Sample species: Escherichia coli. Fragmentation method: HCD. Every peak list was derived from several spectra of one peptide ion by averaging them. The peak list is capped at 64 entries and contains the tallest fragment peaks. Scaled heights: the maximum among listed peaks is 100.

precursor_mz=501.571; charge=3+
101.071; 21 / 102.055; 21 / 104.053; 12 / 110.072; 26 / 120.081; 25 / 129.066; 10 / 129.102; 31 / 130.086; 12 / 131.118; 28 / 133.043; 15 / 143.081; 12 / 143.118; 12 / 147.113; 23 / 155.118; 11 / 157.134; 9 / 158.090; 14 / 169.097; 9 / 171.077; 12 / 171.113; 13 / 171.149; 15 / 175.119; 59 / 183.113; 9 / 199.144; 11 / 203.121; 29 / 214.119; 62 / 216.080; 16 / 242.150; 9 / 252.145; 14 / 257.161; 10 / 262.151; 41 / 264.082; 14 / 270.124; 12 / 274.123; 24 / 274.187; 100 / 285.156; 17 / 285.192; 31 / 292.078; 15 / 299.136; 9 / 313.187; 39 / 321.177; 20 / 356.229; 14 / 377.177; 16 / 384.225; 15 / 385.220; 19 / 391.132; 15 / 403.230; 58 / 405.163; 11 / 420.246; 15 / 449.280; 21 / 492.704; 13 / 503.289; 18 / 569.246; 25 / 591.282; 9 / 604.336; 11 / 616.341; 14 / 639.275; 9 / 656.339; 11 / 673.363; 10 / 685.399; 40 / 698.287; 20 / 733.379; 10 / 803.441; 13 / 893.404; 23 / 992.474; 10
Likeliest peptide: EWRDENGNVEVR
Posterior probability: 90%
Formula: C62H95N21O23
Calculated mass: 1501.6910 Da
Intensity explained: 28%
Backbone bonds with an ion: 5 of 11
From protein: CTP synthase (pyrG, P0A7E5)
Position in protein: 418-429
Stretches of unproven order: E1-N6, N8-V9
Marked peaks:
y1 175.12
y2 274.19
y3 403.23
y5 616.34
y6 673.36
y1-NH3 158.09
y2-NH3 257.16
y3-H2O 385.22
y6-NH3 656.34
b4-H2O 569.25
b5-H2O 698.29
a1 102.06